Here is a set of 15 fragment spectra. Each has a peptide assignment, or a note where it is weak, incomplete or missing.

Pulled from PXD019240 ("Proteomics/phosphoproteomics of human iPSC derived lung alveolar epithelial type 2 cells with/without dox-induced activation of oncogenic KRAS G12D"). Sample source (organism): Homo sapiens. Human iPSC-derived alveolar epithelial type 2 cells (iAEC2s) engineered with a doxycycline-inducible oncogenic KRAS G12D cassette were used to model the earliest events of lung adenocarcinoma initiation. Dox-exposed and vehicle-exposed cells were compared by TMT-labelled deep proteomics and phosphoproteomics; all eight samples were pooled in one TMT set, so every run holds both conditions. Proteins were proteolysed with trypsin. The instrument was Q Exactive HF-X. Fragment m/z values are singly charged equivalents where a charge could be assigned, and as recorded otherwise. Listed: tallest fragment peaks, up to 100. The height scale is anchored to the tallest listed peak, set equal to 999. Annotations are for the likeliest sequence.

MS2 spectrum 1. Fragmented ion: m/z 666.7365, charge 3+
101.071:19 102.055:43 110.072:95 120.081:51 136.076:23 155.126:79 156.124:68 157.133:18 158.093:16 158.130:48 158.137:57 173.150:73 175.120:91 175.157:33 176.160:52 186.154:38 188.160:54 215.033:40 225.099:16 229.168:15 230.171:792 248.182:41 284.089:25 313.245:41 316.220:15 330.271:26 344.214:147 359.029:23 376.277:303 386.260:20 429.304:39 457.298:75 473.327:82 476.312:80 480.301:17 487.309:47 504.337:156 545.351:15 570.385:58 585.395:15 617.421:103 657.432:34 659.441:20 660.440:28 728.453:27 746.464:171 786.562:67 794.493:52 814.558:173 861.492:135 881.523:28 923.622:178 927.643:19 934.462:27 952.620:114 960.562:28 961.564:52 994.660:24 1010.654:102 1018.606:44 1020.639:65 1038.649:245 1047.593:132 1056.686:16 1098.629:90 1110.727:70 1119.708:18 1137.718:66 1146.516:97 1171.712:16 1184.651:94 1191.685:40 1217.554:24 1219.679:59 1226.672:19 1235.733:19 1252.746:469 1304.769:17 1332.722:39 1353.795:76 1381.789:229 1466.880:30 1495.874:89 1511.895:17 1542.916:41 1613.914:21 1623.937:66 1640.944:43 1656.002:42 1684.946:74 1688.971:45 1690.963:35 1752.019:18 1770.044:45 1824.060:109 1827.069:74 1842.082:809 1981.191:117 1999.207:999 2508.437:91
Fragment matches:
- immonium Q, 101.071
- immonium E, 102.055
- immonium H, 110.072
- tag ion, 230.171
- a1, 316.220
- b1, 344.214
- y1, 376.277
- a2, 429.304
- b2, 457.298
- b4++, 476.312
- y2-NH3, 487.309
- y2, 504.337
- y3, 617.421
- y4-H2O, 728.453
- y4, 746.464
- a3, 786.562
- b3, 814.558
- y5, 861.492
- y6, 960.562
- a5, 1010.654
- b5-H2O, 1020.639
- b5, 1038.649
- y7, 1047.593
- b6-H2O, 1119.708
- b6, 1137.718
- y8, 1184.651
- b7, 1252.746
- a8, 1353.795
- b8, 1381.789
Call: (tmt)-NLK(tmt)HSVDELQK(tmt) [0.99]

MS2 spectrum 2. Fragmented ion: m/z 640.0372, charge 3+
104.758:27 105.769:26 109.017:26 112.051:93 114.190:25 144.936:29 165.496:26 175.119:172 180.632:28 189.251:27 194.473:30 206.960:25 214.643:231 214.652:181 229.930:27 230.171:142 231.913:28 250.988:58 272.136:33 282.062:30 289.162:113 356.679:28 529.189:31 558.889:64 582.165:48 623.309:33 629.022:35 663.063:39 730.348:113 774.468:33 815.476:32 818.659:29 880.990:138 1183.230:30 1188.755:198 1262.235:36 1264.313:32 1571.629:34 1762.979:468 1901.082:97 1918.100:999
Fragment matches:
- y1, 175.119
- tag ion, 230.171
- y2-NH3, 272.136
- y2, 289.162
- y6, 730.348
- b8++, 815.476
- b4, 1188.755
- precursor, 1918.100
Call: (tmt)-K(tmt)EK(tmt)DTPNENR [0.90]

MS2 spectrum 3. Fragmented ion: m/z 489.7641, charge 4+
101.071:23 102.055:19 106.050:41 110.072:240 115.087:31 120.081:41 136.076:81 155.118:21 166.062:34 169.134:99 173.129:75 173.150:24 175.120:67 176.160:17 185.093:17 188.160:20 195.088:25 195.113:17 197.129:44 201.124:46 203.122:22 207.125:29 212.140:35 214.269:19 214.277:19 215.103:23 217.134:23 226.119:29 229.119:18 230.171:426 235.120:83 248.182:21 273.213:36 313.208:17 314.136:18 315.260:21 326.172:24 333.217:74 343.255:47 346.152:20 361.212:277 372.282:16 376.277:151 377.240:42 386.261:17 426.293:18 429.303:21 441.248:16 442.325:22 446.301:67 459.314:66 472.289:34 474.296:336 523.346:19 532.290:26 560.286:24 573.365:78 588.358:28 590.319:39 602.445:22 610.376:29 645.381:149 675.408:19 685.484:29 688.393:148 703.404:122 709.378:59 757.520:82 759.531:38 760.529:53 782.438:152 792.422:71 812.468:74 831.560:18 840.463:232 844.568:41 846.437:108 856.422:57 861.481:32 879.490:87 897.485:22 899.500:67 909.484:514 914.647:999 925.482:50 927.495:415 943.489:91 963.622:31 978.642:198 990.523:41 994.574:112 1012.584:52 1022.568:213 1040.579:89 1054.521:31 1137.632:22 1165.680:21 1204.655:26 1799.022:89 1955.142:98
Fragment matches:
- immonium E, 102.055
- immonium H, 110.072
- tag ion, 230.171
- int. PVE, 326.172
- a1, 333.217
- b1, 361.212
- y1, 376.277
- a2, 446.301
- y2-CH4SO, 459.314
- b2, 474.296
- int. PVEPH, 560.286
- b3, 573.365
- y3-CH4SO, 588.358
- y4-CH4SO, 645.381
- b4, 688.393
- y4, 709.378
- y5-CH4SO, 782.438
- y5, 846.437
- y6-CH4SO, 879.490
- y6-H2O, 925.482
- y6, 943.489
- y7-H2O, 1054.521
- y9-CH4SO, 1204.655
Call: (tmt)-MIVDPVEPHGEM(ox)K(tmt) [0.99]

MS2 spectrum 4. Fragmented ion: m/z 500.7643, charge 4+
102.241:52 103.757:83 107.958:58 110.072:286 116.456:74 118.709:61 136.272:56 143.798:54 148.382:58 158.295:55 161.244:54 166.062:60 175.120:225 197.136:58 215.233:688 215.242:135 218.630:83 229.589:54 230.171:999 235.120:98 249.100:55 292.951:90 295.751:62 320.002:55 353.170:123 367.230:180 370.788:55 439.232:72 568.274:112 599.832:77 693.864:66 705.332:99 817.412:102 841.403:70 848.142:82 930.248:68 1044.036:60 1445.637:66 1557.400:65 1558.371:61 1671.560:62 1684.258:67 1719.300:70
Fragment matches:
- immonium H, 110.072
- y1, 175.120
- b2-H2O++, 218.630
- tag ion, 230.171
- y5++, 353.170
- b1, 367.230
- y3, 439.232
- y4, 568.274
- b7++, 599.832
- y5, 705.332
- y12++, 817.412
- b6, 841.403
Call: (tmt)-HSSGQDK(tmt)PHETYR [0.99]

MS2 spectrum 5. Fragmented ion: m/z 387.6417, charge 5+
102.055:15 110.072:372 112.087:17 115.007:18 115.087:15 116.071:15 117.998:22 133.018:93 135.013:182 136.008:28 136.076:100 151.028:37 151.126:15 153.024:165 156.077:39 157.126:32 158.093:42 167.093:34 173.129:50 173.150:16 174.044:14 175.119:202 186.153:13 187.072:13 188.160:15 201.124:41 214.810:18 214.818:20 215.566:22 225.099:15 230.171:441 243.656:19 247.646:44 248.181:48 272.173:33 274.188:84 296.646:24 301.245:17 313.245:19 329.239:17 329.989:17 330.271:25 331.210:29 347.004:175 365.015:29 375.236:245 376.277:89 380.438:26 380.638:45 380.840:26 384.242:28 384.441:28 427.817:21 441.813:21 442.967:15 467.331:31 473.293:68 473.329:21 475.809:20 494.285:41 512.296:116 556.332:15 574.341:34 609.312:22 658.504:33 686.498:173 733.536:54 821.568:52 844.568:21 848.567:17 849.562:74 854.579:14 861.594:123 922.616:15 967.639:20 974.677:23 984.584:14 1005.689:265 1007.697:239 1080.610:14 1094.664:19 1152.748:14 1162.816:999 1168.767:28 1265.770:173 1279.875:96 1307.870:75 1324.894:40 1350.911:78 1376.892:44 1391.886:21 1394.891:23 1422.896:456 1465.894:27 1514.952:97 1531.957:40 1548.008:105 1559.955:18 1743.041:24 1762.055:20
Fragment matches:
- immonium H, 110.072
- immonium R-NH3, 112.087
- immonium Y, 136.076
- y1-NH3, 158.093
- y1, 175.119
- tag ion, 230.171
- y4-H2O++, 247.646
- y2, 274.188
- a1, 301.245
- b1, 329.239
- y3, 375.236
- precursor-NH3^5, 384.242
- precursor-NH3^5 iso1, 384.441
- b4++, 475.809
- y4-H2O, 494.285
- y4, 512.296
- int. TK(tmt)D-H2O, 556.332
- int. TK(tmt)D, 574.341
- y5-H2O, 609.312
- a2, 658.504
- b2, 686.498
- a3, 821.568
- b3, 849.562
- y6, 984.584
- a5, 1279.875
- b5, 1307.870
- b6, 1422.896
- a7, 1531.957
- b7, 1559.955
- b9-NH3, 1743.041
Call: (tmt)-VK(tmt)YTK(tmt)DHTVR [0.99]

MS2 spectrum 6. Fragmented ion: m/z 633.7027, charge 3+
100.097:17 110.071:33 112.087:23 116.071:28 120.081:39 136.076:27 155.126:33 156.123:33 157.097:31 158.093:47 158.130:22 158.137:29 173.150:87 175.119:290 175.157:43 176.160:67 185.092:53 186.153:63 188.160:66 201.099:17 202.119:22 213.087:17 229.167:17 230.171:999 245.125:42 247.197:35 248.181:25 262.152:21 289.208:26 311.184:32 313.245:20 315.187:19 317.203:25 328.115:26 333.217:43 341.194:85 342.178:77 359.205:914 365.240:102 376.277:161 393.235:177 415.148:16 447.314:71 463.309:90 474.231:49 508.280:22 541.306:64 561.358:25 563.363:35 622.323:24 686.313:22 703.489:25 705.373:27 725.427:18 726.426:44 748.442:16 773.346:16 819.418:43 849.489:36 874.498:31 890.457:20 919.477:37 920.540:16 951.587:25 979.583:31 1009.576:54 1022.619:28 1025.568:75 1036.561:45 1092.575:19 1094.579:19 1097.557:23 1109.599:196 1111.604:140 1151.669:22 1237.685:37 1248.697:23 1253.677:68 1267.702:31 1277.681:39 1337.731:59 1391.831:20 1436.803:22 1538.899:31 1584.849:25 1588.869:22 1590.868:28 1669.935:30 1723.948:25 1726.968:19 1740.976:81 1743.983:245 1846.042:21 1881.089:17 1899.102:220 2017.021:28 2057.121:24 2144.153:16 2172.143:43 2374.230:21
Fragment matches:
- immonium F, 120.081
- tag ion, 230.171
- a1, 333.217
- y1, 376.277
- y2, 463.309
- b2, 508.280
- b3, 622.323
- y5, 748.442
- y6, 849.489
- a4, 951.587
- b4, 979.583
- b6, 1151.669
- b8, 1337.731
- y9, 1391.831
- b9, 1436.803
- y10, 1538.899
- precursor, 1899.102
Call: (tmt)-MFNK(tmt)ATDAVSK(tmt) [0.90]

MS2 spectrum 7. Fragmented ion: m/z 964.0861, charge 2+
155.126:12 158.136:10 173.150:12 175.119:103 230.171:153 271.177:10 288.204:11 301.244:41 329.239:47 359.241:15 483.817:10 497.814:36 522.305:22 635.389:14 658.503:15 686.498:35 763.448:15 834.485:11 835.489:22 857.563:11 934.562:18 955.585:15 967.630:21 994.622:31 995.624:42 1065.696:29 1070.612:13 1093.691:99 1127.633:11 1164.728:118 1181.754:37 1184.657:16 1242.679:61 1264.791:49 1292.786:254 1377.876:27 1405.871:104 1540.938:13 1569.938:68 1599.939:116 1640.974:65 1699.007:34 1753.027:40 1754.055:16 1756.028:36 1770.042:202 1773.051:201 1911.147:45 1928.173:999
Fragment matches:
- y1, 175.119
- tag ion, 230.171
- y2-NH3, 271.177
- y2, 288.204
- a1, 301.244
- b1, 329.239
- y3, 359.241
- y4, 522.305
- y5, 635.389
- a2, 658.503
- b2, 686.498
- y6, 763.448
- y7, 834.485
- b5, 857.563
- b6, 994.622
- a7, 1065.696
- y9, 1070.612
- b7, 1093.691
- y10, 1127.633
- b8, 1164.728
- y11, 1184.657
- a9, 1264.791
- b9, 1292.786
- a10, 1377.876
- b10, 1405.871
Call: (tmt)-VK(tmt)GGGHVAQIYAIR [0.99]

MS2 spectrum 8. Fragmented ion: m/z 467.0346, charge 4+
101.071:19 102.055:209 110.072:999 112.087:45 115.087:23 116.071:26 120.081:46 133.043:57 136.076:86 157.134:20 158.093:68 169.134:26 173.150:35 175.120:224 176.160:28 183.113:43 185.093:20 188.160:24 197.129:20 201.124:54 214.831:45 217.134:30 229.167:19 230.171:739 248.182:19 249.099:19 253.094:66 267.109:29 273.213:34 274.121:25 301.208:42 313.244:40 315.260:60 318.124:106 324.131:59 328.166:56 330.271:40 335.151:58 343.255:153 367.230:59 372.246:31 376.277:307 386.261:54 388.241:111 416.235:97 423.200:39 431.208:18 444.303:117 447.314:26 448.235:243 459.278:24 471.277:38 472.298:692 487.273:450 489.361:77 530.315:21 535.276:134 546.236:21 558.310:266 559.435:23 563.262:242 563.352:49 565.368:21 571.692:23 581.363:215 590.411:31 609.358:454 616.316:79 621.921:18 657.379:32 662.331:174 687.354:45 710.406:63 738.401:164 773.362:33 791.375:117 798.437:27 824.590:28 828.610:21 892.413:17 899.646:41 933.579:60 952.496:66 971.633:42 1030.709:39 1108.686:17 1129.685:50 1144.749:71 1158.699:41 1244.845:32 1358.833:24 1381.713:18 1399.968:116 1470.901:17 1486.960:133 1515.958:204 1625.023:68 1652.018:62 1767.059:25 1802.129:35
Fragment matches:
- tag ion, 230.171
- a1, 273.213
- b1, 301.208
- b2, 372.246
- y1, 376.277
- a3, 459.278
- b3, 487.273
- y2, 489.361
- a4, 530.315
- b4, 558.310
- y3, 590.411
- b5, 657.379
- y5-CH4SO, 1030.709
- y6-CH4SO, 1144.749
Call: (tmt)-AADAVNK(tmt)M(ox)TIK(tmt) [0.90]

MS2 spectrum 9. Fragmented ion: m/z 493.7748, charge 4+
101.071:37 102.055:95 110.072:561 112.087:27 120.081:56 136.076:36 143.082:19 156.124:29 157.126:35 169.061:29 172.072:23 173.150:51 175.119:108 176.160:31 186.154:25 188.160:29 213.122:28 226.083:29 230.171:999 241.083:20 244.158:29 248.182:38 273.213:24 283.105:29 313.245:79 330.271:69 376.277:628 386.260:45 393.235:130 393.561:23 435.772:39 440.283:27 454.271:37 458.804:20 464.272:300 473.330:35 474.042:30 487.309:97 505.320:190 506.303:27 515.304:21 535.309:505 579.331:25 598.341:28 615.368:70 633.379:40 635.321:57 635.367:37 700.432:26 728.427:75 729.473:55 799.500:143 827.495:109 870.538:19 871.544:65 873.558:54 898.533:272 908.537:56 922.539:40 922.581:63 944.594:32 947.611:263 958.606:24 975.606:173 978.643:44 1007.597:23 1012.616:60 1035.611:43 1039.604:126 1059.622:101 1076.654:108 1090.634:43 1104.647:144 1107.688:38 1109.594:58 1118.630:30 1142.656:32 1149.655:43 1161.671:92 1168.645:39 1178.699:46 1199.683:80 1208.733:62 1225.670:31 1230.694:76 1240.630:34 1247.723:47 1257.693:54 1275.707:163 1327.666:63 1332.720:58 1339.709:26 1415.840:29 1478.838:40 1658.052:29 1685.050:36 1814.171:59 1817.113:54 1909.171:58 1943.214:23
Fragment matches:
- immonium Q, 101.071
- immonium E, 102.055
- immonium Y, 136.076
- tag ion, 230.171
- y2-H2O++, 244.158
- y1, 376.277
- b1, 393.235
- b2, 464.272
- y2-H2O, 487.309
- y2, 505.320
- b3, 535.309
- y3-H2O, 615.368
- y3, 633.379
- b5-CH4SO, 975.606
- b5, 1039.604
- b6-CH4SO, 1104.647
- b7-CH4SO, 1161.671
- b6, 1168.645
- b7, 1225.670
- b8-CH4SO, 1275.707
- b8, 1339.709
Call: (tmt)-YAAM(ox)K(tmt)EGNQEK(tmt) [0.99]

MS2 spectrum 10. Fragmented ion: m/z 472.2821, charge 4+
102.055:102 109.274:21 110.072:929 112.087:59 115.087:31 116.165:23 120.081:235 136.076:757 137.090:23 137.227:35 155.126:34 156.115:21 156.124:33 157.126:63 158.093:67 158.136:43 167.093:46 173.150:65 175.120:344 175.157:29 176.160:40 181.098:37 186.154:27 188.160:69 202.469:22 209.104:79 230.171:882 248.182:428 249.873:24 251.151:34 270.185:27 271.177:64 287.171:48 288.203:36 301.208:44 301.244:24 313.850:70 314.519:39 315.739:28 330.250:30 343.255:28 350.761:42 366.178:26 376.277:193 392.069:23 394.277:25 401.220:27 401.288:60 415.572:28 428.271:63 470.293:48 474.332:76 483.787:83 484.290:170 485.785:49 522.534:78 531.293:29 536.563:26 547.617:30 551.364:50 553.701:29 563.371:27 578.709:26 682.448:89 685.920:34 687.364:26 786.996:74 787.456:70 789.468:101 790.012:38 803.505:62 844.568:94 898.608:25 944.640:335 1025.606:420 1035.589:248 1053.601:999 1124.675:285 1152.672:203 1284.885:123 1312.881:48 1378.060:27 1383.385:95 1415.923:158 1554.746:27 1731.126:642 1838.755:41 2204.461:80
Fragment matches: no assignments
Call: no confident match

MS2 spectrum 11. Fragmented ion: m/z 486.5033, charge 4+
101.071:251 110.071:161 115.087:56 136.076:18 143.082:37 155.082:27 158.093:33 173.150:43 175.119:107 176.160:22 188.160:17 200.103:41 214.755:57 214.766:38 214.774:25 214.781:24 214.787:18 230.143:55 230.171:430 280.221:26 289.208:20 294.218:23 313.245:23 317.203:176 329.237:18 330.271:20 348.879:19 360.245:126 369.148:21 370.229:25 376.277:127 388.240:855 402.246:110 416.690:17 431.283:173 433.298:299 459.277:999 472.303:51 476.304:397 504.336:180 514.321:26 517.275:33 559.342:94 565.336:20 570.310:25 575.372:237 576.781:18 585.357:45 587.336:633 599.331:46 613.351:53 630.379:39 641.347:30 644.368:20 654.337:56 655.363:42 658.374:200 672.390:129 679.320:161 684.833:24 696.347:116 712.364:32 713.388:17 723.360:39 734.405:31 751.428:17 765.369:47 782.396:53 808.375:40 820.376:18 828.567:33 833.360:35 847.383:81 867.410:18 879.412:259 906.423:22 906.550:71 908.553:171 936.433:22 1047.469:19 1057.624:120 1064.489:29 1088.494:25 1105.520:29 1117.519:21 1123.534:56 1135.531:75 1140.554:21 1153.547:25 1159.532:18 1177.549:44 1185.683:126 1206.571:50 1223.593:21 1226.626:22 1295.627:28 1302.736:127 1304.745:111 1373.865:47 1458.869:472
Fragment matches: no assignments
Call: unassigned

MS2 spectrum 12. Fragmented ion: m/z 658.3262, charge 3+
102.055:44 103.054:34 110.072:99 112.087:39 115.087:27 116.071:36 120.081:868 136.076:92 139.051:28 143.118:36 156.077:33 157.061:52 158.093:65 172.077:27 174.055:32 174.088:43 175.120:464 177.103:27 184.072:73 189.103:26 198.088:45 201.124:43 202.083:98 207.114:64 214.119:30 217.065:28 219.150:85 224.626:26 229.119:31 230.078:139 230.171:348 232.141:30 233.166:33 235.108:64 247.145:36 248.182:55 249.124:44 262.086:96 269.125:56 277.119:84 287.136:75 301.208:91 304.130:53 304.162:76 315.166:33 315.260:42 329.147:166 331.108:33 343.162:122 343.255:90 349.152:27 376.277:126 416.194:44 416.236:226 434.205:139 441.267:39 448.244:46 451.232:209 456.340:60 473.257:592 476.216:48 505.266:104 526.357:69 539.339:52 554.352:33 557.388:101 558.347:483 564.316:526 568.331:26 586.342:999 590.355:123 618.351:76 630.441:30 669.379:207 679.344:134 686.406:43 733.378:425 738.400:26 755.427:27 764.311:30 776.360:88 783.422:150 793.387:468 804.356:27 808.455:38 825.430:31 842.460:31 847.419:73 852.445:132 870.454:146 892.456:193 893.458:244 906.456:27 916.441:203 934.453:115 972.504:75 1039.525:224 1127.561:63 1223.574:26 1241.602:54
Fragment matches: no assignments
Call: no confident match

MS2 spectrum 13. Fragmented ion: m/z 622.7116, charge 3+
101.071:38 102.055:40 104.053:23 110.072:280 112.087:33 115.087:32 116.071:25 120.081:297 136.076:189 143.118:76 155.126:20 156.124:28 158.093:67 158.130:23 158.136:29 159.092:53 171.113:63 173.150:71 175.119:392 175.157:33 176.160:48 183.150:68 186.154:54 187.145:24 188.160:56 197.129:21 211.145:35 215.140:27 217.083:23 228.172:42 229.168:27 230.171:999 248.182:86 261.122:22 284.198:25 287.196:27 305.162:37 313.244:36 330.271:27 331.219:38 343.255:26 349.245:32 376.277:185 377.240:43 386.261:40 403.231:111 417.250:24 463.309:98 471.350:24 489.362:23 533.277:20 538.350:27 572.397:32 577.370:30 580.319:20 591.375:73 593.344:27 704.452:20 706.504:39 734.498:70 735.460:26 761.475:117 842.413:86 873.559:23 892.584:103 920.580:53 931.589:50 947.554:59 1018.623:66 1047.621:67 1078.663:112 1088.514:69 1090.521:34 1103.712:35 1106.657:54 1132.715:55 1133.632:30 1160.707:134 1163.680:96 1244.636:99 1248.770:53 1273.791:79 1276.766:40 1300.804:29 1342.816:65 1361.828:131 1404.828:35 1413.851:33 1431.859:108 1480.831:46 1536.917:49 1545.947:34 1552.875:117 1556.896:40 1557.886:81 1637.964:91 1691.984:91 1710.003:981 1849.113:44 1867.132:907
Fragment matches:
- immonium R-NH3, 112.087
- immonium F, 120.081
- y1-NH3, 158.093
- y1, 175.119
- tag ion, 230.171
- y2-NH3, 305.162
- b1, 331.219
- y5, 593.344
- b5, 873.559
- b7, 1047.621
- a8, 1132.715
- b8, 1160.707
- b9, 1273.791
- b10-H2O, 1342.816
- b11-H2O, 1413.851
- b11, 1431.859
Call: (tmt)-TGAGK(tmt)SSLISALFR [0.80]; or anything else [0.20]

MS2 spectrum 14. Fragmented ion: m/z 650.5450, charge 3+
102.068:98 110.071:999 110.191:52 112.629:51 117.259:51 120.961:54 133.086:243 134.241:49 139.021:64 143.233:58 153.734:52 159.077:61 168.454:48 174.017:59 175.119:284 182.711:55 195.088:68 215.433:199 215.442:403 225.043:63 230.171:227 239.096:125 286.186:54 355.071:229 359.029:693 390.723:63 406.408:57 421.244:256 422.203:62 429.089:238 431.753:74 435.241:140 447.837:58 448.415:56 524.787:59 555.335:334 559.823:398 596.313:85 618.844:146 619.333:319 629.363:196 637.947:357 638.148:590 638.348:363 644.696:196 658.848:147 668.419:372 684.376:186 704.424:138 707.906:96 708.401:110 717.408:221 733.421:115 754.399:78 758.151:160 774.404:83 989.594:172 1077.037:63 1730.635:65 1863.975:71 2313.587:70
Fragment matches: no assignments
Call: not identified

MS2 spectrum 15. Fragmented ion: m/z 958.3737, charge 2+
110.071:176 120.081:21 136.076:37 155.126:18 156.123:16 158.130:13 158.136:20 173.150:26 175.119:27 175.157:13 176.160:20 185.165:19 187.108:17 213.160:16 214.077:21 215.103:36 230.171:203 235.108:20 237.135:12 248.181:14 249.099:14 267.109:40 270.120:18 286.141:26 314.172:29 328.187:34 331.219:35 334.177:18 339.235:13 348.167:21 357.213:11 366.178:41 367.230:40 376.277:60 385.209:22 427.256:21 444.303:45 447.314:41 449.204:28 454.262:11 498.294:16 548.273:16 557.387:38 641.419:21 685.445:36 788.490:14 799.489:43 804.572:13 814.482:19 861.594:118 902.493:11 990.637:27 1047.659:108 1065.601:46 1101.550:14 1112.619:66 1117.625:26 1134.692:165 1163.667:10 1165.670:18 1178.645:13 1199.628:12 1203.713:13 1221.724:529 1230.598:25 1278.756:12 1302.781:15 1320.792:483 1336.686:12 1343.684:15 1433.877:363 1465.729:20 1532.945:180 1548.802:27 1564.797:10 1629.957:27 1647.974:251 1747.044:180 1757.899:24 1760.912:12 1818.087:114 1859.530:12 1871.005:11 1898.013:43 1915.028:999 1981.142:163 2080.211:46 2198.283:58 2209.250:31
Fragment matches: no assignments
Call: no confident match